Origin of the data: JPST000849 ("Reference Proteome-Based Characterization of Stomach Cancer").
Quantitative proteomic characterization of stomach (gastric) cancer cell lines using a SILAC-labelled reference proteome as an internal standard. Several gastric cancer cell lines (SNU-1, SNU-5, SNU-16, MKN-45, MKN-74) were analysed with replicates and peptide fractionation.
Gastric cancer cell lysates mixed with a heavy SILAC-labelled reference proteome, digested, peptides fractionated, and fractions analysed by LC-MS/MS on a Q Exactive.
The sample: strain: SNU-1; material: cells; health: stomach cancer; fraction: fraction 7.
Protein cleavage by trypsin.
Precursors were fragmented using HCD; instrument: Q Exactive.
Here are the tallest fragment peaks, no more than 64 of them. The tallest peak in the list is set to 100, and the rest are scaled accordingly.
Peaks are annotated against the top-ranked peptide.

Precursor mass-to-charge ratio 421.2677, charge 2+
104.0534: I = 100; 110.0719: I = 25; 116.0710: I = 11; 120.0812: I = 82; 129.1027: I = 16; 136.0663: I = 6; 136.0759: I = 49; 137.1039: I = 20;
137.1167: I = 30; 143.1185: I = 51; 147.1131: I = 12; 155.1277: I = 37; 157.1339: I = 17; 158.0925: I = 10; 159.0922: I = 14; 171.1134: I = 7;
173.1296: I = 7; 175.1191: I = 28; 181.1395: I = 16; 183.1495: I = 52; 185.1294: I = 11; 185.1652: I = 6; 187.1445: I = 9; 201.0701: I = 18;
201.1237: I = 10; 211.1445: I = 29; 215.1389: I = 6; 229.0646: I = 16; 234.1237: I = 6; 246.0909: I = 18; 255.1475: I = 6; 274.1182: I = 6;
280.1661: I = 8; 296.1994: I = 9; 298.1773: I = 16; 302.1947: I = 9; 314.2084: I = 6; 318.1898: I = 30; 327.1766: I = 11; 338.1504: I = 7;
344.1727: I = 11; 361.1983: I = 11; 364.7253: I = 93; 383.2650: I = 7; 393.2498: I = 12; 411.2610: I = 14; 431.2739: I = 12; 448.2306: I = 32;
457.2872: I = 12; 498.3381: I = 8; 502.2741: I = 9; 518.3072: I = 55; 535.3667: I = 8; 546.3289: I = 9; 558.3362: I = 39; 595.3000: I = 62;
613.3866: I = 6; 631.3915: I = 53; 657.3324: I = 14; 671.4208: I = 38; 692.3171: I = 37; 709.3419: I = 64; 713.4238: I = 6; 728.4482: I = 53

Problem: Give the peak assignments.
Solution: y1 (155.1277) | y2 (318.1898) | y3 (431.2739) | y4 (518.3072) | y5 (631.3915) | y6 (728.4482) | y6++ (364.7253) | b2 (211.1445) | b4 (411.2610) | y1-H2O (137.1167) | y5-H2O (613.3866) | b4-H2O (393.2498) | a2 (183.1495) | a4 (383.2650) | int PLS-H2O (280.1661) | int LSL-H2O (296.1994) | int PLS (298.1773) | int LSL (314.2084) | Imm-Y (136.0759)

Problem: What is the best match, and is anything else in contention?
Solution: LPLSLYK(+8.01)
Chance of being right: 99%

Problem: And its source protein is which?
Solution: Nucleolar complex protein 4 homolog (NOC4L, Q9BVI4), residues 264 to 270.